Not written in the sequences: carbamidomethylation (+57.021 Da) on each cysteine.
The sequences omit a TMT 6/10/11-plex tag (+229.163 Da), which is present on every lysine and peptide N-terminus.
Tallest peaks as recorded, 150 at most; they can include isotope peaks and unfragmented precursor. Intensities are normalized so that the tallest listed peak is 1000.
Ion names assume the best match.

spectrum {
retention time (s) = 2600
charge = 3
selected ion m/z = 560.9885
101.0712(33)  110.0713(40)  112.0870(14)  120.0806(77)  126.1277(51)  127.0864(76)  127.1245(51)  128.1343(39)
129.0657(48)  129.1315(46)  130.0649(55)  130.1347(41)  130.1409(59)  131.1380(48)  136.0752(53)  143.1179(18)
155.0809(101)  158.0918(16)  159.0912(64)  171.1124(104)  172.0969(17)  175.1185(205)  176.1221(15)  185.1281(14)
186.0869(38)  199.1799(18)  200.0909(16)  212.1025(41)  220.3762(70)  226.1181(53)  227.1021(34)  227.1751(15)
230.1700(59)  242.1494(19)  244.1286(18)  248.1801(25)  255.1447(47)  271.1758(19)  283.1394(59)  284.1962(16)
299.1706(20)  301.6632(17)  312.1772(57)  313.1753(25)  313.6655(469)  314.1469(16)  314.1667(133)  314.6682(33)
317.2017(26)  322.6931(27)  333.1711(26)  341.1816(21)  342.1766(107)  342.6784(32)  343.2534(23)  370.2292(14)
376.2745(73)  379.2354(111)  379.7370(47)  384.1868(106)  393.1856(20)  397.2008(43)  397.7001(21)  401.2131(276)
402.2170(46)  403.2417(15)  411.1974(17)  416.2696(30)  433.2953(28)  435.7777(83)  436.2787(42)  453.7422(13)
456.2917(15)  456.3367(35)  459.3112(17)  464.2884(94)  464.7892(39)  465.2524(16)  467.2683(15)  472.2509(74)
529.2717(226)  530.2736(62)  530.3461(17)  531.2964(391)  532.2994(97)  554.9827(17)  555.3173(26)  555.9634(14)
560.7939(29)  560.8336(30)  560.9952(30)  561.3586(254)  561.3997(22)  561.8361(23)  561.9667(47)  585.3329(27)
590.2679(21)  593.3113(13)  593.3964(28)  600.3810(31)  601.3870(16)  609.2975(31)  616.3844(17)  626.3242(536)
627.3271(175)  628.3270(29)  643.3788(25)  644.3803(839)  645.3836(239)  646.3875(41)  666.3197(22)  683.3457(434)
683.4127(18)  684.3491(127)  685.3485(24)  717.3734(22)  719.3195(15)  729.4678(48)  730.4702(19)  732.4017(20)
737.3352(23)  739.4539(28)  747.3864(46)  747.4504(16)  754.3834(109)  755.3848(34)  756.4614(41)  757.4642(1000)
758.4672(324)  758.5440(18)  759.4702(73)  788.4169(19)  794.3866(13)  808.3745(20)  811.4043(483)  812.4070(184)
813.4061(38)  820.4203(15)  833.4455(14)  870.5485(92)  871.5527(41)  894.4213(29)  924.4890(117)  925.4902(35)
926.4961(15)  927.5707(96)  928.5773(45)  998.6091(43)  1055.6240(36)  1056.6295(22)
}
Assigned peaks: b5 at 757.4642; b4 at 644.3803; y6 at 626.3242; y9 at 811.4043; y6(2+) at 313.6655; y7 at 683.3457; b3 at 531.2964; b5 13C at 758.4672; y3 at 401.2131; b4 13C at 645.3836; y5 at 529.2717; y1 at 175.1185; y9 13C at 812.4070; y6 13C at 627.3271; y6(2+) 13C at 314.1667; y7 13C at 684.3491; y10 at 924.4890; y8 at 754.3834; y7(2+) at 342.1766; y3-17 at 384.1868; LG internal at 171.1124; GP internal at 155.0809; b3 13C at 532.2994; b7 at 927.5707; b6 at 870.5485; GP-28 internal at 127.0864; y4 at 472.2509; b5 13C2 at 759.4702; y5 13C at 530.2736; GAGP internal at 283.1394; tag ion at 230.1700; tag reporter at 130.1409; AGP internal at 226.1181; tag reporter at 126.1277; tag reporter at 127.1245; GA internal at 129.0657; tag reporter at 131.1380; a5 at 729.4678; y3 13C at 402.2170; tag reporter at 129.1315; b7 13C at 928.5773; b8 at 998.6091; y9-18(2+) at 397.2008; tag reporter at 130.1347; GPG internal at 212.1025; b6 13C at 871.5527; b4 13C2 at 646.3875; tag reporter at 128.1343; y9 13C2 at 813.4061; GAG internal at 186.0869; b9 at 1055.6240; y10 13C at 925.4902; y8 13C at 755.3848; PE internal at 227.1021; y6(2+) 13C2 at 314.6682; GA-28 internal at 101.0712; y7(2+) 13C at 342.6784; y6-17 at 609.2975; b2 at 416.2696; y6 13C2 at 628.3270; b5-18 at 739.4539; prec-18(3+) 13C at 555.3173; y7-18(2+) at 333.1711; b1 at 317.2017; y7 13C2 at 685.3485; y7-17 at 666.3197; b9 13C at 1056.6295; y9-18(2+) 13C at 397.7001; LGAG internal at 299.1706; a5 13C at 730.4702; LGA internal at 242.1494; LG-28 internal at 143.1179; LL-28 internal at 199.1799; prec-18(3+) at 554.9827; a4 at 616.3844; LLG internal at 284.1962; y1-17 at 158.0918; y10 13C2 at 926.4961; y1 13C at 176.1221; LL internal at 227.1751; Imm-R-17 at 112.0870; y10-18(2+) at 453.7422
Call: SVDLLLGAGPGAPER (prob. 0.99)
Chemical formula: C71[13C]4H126N19[15N]O23
Monoisotopic mass: 1679.9409 Da
Precursor mass error: +1.6 ppm
Intensity explained: 79%
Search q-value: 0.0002
Source protein: Malto-oligosyltrehalose trehalohydrolase (treZ, A0A6P1ZES5)
Position in protein: 24-38
Organism: Oceanidesulfovibrio marinus
Stretches of unproven order: P13-E14

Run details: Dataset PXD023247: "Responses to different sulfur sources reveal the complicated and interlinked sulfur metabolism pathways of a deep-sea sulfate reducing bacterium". organism=Oceanidesulfovibrio marinus. Sample details: run type: fraction series; strain: CS1; material: cells. The digestion used trypsin. MS instrument: Q Exactive Plus | fragmentation: HCD.